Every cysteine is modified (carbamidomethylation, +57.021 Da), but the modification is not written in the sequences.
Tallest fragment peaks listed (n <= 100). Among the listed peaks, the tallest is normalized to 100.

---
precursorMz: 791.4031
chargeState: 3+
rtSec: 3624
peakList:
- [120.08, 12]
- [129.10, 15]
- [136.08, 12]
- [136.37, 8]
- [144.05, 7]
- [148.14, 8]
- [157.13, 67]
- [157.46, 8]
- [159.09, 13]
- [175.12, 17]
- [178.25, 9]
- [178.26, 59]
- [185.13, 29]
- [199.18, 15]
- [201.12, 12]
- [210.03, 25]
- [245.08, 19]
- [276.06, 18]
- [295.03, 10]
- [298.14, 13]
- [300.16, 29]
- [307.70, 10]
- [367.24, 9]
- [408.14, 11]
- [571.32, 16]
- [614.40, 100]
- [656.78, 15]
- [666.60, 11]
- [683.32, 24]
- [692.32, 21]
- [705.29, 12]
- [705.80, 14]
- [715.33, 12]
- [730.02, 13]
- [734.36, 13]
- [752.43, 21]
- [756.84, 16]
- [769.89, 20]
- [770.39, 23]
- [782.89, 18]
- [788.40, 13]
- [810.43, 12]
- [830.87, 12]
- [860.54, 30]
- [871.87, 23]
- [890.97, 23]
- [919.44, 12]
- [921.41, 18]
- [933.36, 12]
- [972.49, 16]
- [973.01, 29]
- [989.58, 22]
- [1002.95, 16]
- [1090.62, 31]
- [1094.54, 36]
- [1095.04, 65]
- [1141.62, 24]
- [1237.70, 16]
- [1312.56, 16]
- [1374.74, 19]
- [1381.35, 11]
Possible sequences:
* ALDEYYDKHFTEFVPLRTK | high, 99%
PTMs: none
Theoretical neutral mass: 2371.1848 Da
Error: +1.1 ppm
Intensity explained: 51%
Backbone bonds with an ion: 10 of 18
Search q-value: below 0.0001
Organism: Mus musculus
Observed mass: 2371.187 Da
Order not fixed by the main ion series: A1-L2, Y6-K8, F13-V14, P15-K19
Fragment assignments:
* 614.40 = y5
* 307.70 = y5²⁺
* 860.54 = y7
* 989.58 = y8
* 1090.62 = y9
* 1237.70 = y10
* 1374.74 = y11
* 890.97 = y14²⁺
* 972.49 = y15²⁺
* 1094.54 = y17²⁺
* 185.13 = b2
* 300.16 = b3
* 692.32 = b11²⁺
* 756.84 = b12²⁺
* 129.10 = y1-H2O
* 683.32 = b11-H2O²⁺
* 919.44 = b15-H2O²⁺
* 157.13 = a2
* 245.08 = internal DE
* 408.14 = internal DEY
* 120.08 = F immonium
* 136.08 = Y immonium
* 1095.04 = y17²⁺ isotope

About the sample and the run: This one is from Mus musculus. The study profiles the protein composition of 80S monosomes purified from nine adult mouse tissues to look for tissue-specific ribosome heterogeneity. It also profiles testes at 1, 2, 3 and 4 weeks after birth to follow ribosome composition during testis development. Sample conditions: material: kidney; time: adult; extract: 80S ribosome (monosome) proteins. The digest was prepared with trypsin. Instrument: Orbitrap Fusion Lumos; fragmentation: HCD.